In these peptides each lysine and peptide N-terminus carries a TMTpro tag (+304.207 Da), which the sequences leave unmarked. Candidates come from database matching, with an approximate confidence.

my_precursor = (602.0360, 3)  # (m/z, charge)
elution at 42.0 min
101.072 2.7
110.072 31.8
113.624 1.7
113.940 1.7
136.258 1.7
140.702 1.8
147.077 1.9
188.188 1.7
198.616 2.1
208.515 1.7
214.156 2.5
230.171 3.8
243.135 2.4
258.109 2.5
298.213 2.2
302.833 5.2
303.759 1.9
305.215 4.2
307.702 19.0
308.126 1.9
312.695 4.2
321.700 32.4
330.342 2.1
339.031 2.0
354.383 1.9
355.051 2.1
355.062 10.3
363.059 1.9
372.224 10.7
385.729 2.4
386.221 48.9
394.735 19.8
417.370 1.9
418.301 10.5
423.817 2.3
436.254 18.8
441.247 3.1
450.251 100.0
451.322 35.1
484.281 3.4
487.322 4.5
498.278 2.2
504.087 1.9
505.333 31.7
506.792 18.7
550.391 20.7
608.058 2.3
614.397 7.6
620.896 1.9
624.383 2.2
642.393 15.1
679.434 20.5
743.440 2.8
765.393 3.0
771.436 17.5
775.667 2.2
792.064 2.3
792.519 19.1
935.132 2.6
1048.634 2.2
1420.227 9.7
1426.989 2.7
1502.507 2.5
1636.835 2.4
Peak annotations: {"451.322": "y_1+ +K", "550.391": "y_2+ +V", "679.434": "y_3+ +E", "792.519": "y_4+ +L", "418.301": "b_1+ +L", "505.333": "b_2+ +S", "642.393": "b_3+ +H", "321.700": "b_3++", "771.436": "b_4+ +E", "386.221": "b_4++", "450.251": "b_5++ +Q", "506.792": "b_6++ +L", "487.322": "b_2-H2O+", "624.383": "b_3-H2O+", "312.695": "b_3-H2O++", "441.247": "b_5-H2O++", "498.278": "b_6-NH3++", "614.397": "a_3+", "743.440": "a_4+", "243.135": "int. LE", "258.109": "int. EQ", "484.281": "int. EQLL", "101.072": "Imm-Q", "110.072": "Imm-H", "305.215": "intact tag"}
Likeliest peptide: LSHEQLLEVK - confident
Error: +6.1 ppm; Backbone bonds with an ion: 9 of 9; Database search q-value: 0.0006; Source protein: Hexokinase-2 (Hk2, O08528); Position in protein: 479-488; Protein's organism: Mus musculus

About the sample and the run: Taxon: Mus musculus. The study examines how protein solubility (the insoluble proteome) changes in mouse white adipose tissue with aging. Soluble and insoluble tissue fractions were labeled with 18-plex TMT, pooled into one mix, and analyzed as a series of basic pH reverse phase fractions. The sample: run type: fraction series; material: white adipose tissue; fraction: basic pH reverse phase fraction 34. Proteins were proteolysed with trypsin. Data were collected with HCD fragmentation on Q Exactive HF.